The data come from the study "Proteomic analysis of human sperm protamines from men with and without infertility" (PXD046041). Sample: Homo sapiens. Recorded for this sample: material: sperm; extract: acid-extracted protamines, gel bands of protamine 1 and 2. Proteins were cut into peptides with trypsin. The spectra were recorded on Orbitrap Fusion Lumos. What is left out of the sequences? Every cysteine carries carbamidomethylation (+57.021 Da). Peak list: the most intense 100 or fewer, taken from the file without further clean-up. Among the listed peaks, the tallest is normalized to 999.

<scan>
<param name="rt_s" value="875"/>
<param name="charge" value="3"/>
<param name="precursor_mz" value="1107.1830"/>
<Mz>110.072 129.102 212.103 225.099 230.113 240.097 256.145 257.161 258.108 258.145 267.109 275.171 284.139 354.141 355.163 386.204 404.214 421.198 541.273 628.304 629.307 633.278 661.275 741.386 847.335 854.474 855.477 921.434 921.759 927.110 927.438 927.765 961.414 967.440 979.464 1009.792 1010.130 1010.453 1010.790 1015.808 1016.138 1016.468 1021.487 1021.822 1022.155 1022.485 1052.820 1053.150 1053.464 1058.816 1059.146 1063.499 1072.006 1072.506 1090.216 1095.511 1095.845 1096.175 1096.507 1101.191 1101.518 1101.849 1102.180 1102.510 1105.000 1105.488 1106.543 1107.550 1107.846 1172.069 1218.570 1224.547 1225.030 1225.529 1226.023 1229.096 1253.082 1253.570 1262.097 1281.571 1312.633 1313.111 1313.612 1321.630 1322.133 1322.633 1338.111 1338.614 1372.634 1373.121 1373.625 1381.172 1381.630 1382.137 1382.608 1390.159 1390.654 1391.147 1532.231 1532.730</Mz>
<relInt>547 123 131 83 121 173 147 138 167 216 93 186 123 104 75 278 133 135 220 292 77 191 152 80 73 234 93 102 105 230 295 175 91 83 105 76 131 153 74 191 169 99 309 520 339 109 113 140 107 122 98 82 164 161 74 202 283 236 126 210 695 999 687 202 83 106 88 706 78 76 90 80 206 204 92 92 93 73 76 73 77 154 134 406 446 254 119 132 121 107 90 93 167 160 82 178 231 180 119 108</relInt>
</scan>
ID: QEPWHGENAKGESGQSTNREQDLLSHEQK - 99%
Mods: none
Formula: C137H211N45O52
Precursor mass error: +0.7 ppm
Backbone bonds with an ion: 10 of 28
Protein: Semenogelin-1 (SEMG1, P04279)
Protein positions: 395-423
Peak labels: H immonium (110.072), y1-H2O (129.102), int. SH (225.099), a2 (230.113), b2-H2O (240.097), int. PW-CO (256.145), y2-H2O (257.161), b2 (258.108), y2-NH3 (258.145), int. HE (267.109), y2 (275.171), int. PW (284.139), int. SHE (354.141), b3 (355.163), y3-H2O (386.204), y3 (404.214), int. PWH (421.198), y4 (541.273), y5 (628.304), y5 isotope (629.307), b5-NH3 (661.275), y6 (741.386), b7-NH3 (847.335), y7 (854.474), y7 isotope (855.477), y27+++ (1021.487), y27+++ isotope (1021.822), y27+++ 2nd isotope (1022.155), y27+++ 3rd isotope (1022.485), y19-NH3++ (1063.499), y19++ (1072.006), y19++ isotope (1072.506), b22-NH3++ (1225.030), b22-NH3++ isotope (1225.529), b22-NH3++ 2nd isotope (1226.023), b23-NH3++ (1281.571), y24-NH3++ (1313.111), y24-NH3++ isotope (1313.612), y24++ (1321.630), y24++ isotope (1322.133), y24++ 2nd isotope (1322.633), b24-NH3++ (1338.111), b24-NH3++ isotope (1338.614), b25-NH3++ (1381.630), b25-NH3++ isotope (1382.137)